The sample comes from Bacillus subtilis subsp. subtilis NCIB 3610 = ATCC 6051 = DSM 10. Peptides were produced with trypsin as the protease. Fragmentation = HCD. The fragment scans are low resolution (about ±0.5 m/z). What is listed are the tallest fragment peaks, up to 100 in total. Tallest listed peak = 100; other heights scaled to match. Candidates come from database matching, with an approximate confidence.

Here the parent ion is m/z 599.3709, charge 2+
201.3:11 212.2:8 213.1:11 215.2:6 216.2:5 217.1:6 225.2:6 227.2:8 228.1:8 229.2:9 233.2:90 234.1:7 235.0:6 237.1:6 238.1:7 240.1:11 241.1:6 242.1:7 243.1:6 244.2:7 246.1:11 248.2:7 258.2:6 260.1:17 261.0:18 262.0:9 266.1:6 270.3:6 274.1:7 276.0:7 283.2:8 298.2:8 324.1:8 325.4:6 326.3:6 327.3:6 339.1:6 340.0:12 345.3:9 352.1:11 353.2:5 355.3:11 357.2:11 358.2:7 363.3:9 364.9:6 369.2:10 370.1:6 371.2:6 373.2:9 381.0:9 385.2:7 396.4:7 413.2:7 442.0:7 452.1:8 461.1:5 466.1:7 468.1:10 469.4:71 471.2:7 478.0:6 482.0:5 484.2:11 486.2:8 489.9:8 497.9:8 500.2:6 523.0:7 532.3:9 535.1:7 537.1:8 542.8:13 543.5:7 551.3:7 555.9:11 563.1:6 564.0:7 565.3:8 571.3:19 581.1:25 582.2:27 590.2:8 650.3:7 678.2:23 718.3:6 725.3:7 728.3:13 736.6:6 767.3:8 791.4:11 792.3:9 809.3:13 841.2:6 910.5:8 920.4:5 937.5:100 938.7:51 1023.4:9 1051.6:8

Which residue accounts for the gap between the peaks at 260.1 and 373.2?
The match is leucine or isoleucine (L/I): gap 113.1, residue mass 113.1.

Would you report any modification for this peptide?
None to report.

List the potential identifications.
LFPDRPVLLK [firm, 99%]

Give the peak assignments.
260.1 y2, 373.2 y3, 363.3 y6²⁺, 937.5 y8, 469.4 y8²⁺, 542.8 y9²⁺, 261.0 b2, 1051.6 b9, 242.1 y2-H2O, 355.3 y3-H2O, 340.0 b3-H2O, 233.2 a2, 938.7 y8 iso1